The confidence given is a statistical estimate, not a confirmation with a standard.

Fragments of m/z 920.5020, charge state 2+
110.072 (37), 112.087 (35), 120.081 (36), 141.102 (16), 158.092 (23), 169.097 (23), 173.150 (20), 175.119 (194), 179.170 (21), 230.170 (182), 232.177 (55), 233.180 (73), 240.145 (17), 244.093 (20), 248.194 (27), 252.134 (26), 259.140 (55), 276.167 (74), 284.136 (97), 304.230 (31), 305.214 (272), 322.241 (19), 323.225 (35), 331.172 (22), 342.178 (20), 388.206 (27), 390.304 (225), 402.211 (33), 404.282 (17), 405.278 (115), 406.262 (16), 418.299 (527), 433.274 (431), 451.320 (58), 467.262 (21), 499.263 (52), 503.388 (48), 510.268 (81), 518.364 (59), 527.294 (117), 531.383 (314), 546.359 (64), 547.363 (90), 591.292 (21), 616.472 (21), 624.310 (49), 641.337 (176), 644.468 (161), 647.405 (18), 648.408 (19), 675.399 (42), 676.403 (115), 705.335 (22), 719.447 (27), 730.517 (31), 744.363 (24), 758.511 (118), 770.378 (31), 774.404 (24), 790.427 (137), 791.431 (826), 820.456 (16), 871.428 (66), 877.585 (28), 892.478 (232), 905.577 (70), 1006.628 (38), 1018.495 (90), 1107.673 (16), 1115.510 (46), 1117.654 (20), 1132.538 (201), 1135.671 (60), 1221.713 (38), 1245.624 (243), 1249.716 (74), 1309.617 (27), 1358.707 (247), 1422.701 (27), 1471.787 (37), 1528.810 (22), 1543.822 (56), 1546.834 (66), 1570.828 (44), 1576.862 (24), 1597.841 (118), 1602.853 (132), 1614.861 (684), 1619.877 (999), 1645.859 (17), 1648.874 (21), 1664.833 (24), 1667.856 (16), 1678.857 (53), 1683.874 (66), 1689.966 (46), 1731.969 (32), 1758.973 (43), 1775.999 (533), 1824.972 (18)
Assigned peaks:
418.299 b1+
531.383 b2+
305.214 intact tag
1358.707 y12-CH4SO+
1245.624 y11-CH4SO+
390.304 a1+
1132.538 y10-CH4SO+
175.119 y1+
641.337 y6-CH4SO+
644.468 b3+
758.511 b4+
527.294 y5-CH4SO+
1018.495 y9-CH4SO+
1249.716 b8+
276.167 y2+
905.577 b5+
871.428 y8-CH4SO+
1546.834 b11-H2O+
1135.671 b7+
259.140 y2-NH3+
503.388 a2+
1006.628 b6+
1221.713 a8+
120.081 immonium F
112.087 immonium R-NH3
770.378 y7-CH4SO+
730.517 a4+
877.585 a5+
1309.617 y11+
1422.701 y12+
158.092 y1-NH3+
705.335 y6+
591.292 y5+
616.472 a3+
1117.654 b7-H2O+
1107.673 a7+
Best hit: [TMTpro]-LIINFTENPAM[Oxidation]TR
Estimated probability: 99%
Molecular formula: C75[13C]7H135N19[15N]2O24S | Calculated mass: 1838.9885 Da | Precursor error: +0.5 ppm | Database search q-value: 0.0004 | Residues whose order the peaks leave open: P9-M11

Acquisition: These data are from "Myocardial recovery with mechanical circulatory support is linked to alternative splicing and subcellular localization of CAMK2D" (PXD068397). Sample origin: Homo sapiens. Enzyme: trypsin. Note that the instrument was Q Exactive HF-X. Fragments with a clear isotope pattern were recalculated as singly charged ions.